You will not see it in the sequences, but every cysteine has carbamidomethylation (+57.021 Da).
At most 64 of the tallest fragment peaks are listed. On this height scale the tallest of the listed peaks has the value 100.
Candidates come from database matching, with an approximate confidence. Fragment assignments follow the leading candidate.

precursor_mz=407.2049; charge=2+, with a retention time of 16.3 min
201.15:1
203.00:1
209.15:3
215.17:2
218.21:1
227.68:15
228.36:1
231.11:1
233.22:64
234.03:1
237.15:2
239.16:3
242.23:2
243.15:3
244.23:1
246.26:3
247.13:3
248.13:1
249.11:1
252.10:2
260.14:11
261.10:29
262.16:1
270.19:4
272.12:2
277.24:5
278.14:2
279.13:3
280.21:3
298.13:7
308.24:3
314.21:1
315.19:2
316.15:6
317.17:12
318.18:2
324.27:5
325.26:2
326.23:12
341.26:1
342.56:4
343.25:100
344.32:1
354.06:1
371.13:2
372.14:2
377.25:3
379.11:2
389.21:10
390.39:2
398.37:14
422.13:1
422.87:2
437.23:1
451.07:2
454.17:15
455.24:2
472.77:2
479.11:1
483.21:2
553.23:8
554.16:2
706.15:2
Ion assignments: y2 at 246.26, y3 at 317.17, y4 at 454.17, y4²⁺ at 227.68, y5 at 553.23, y5²⁺ at 277.24, b2 at 261.10, b2-H2O at 243.15, a2 at 233.22, prec-H2O²⁺ at 398.37, y4+i at 455.24, y5+i at 554.16
Shortlist:
  EMVHAAR (confidence 98%)
Chemical formula: C33H56N12O10S
Monoisotopic mass: 812.3963 Da
Precursor mass error: -1.3 ppm
Explained intensity: 42%
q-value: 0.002
Protein match: Uncharacterized protein YrhF (yrhF, O05398)
Protein positions: 59-65
Organism: Bacillus subtilis
Measured neutral mass: 812.395 Da
Order not fixed by the main ion series: E1-M2, A6-R7

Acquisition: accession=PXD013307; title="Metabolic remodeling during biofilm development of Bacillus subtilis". In terms of species, the sample is from Bacillus subtilis subsp. subtilis NCIB 3610 = ATCC 6051 = DSM 10. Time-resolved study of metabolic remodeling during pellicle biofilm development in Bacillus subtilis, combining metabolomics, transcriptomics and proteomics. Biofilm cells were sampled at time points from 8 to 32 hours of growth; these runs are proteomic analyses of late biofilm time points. Sample conditions: strain: NCIB 3610; material: pellicle biofilm cells; time: 28 h. The protein sample was treated with trypsin for digestion. Fragmentation technique: HCD. The fragment scans are low resolution (about ±0.5 m/z).